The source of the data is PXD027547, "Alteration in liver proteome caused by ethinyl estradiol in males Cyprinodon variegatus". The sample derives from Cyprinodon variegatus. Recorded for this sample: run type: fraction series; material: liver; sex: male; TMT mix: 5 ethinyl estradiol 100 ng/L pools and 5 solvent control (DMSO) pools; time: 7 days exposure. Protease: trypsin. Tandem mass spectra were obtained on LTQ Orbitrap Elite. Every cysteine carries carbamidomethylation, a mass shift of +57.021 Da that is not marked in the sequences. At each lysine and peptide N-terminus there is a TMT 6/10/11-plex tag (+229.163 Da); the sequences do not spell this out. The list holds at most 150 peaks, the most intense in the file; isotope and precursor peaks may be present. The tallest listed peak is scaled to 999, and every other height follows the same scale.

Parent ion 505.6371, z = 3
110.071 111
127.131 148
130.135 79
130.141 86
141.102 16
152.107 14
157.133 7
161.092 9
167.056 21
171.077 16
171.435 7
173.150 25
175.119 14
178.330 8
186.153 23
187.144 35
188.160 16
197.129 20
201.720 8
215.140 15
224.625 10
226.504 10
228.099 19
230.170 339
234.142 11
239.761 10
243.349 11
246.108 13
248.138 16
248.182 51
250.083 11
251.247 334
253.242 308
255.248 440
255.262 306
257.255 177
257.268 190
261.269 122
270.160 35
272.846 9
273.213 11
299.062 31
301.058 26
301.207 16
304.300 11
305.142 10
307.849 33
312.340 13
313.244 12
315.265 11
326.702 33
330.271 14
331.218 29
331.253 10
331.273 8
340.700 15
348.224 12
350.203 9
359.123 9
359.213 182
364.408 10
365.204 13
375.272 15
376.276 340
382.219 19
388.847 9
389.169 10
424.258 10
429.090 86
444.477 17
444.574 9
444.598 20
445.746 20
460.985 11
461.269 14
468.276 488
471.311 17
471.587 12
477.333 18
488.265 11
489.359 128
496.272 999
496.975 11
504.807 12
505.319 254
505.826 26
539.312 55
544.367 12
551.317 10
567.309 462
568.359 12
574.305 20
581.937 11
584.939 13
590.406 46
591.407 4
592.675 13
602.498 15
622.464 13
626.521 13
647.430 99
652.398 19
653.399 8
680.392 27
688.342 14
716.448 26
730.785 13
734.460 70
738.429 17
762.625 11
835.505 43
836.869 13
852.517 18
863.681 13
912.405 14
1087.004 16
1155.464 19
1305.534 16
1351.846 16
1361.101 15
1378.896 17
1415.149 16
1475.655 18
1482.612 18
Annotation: b2 (496.272), a2 (468.276), b3 (567.309), y1 (376.276), intact tag (230.170), b1 (359.213), reporter ion (127.131), y2 (489.359), immonium H (110.071), y4 (647.430), reporter ion (130.141), reporter ion (130.135), y5 (734.460), a3 (539.312), y3 (590.406), y6 (835.505), internal LT-CO (187.144), a1 (331.218), b4 (680.392), y5-H2O (716.448), internal LT-H2O (197.129), a4 (652.398), b5-H2O 2+ (382.219), internal TSG-H2O (228.099), internal LT (215.140), b4 2+ (340.700), internal TSG (246.108), a4 isotope (653.399), y3 isotope (591.407)
Candidate peptides:
  EHALTSGTIK | 99%
Protein match: Elongin-C (A0A3Q2E1Y2)
Residues: 34-43
Precursor neutral mass: 1513.889 Da
Stretches of unproven order: none